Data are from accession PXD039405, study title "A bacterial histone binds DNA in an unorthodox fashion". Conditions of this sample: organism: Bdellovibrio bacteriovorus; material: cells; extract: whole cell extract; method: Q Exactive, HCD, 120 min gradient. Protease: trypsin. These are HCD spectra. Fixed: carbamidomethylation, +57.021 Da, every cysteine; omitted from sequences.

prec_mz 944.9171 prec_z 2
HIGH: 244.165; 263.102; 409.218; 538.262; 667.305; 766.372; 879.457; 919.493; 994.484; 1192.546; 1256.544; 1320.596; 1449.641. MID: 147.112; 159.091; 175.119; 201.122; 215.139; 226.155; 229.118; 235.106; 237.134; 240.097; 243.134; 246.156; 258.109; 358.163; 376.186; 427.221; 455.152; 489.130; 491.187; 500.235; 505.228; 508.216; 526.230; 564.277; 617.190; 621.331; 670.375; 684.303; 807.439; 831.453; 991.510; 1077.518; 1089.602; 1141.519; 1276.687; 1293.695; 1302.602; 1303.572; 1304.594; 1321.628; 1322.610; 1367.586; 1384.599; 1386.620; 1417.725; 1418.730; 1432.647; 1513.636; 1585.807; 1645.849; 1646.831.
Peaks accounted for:
y(5)+	667.305
y(6)+	766.372
b(2)+	263.102
y(10)-CH4SO+	1192.546
y(8)+	994.484
y(7)+	879.457
y(10)+	1256.544
y(4)+	538.262
y(3)+	409.218
y(12)-CH4SO+	1449.641
y(1)+	175.119
y(9)-CH4SO+	1077.518
b(3)+	376.186
y(9)+	1141.519
y(11)+	1384.599
internal-IE	243.134
y(12)+	1513.636
y(11)-NH3+	1367.586
a(2)+	235.106
y(2)+	246.156
b(4)+	505.228
internal-IE-CO	215.139
internal-EQ-H2O	240.097
internal-DIE	358.163
internal-EQ	258.109
Shortlist:
#1 FDIEQDM(+15.99)DLVEEYAR | 50%
#2 FDLEQDM(+15.99)DLVEEYAR | 50%
Likely interfering peptide: LDPSSLDQLLHPTLDPK (2+), giving y(1)+ 147.112, b(2)+ 229.118, y(2)+ 244.165, b(5)+ 500.235, y(6)+ 670.375, y(7)+ 807.439, y(11)+ 1276.687, b(13)+ 1417.725, b(15)+ 1645.849